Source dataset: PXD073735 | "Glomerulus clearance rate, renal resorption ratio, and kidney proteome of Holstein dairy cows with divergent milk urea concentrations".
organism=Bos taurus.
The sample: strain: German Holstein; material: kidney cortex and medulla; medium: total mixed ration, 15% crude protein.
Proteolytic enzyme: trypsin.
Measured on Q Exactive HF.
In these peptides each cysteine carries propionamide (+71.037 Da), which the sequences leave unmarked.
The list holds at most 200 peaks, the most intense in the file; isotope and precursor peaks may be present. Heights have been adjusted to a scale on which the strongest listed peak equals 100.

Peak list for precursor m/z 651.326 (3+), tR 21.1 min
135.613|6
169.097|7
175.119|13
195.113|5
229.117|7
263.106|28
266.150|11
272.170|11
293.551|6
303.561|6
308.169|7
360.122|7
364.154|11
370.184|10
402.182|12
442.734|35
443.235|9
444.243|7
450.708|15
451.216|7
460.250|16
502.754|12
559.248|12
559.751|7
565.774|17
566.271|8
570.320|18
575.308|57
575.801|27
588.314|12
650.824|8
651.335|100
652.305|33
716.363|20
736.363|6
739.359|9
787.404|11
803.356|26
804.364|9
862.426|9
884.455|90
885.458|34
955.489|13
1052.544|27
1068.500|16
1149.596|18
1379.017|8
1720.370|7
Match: IDKSPDM(+15.99)PPAPAQQSTPR
Estimated probability: 0.99
Could also be: none
Modifications: oxidation on M7
Chemical formula: C82H134N24O29S
Bonds covered: 11 of 17
Species: Bos taurus
Neutral mass: 1950.956 Da
Peak annotations: y1 = 175.119 | y2 = 272.170 | y4 = 460.250 | y5 = 588.314 | y6 = 716.363 | y7 = 787.404 | y8 = 884.455 | y8 2+ = 442.734 | y9 = 955.489 | y10 = 1052.544 | y11 = 1149.596 | y11 2+ = 575.308 | y16 2+ = 862.426 | b2 = 229.117 | b7 = 803.356 | b7 2+ = 402.182 | b8 2+ = 450.708 | b10 = 1068.500 | b7-CH4SO = 739.359 | int(PA) = 169.097 | int(PP) = 195.113 | int(PPA) = 266.150 | int(PDM(+15.99)) = 360.122 | y8 2+ M+1 = 443.235 | b7 M+1 = 804.364 | y8 M+1 = 885.458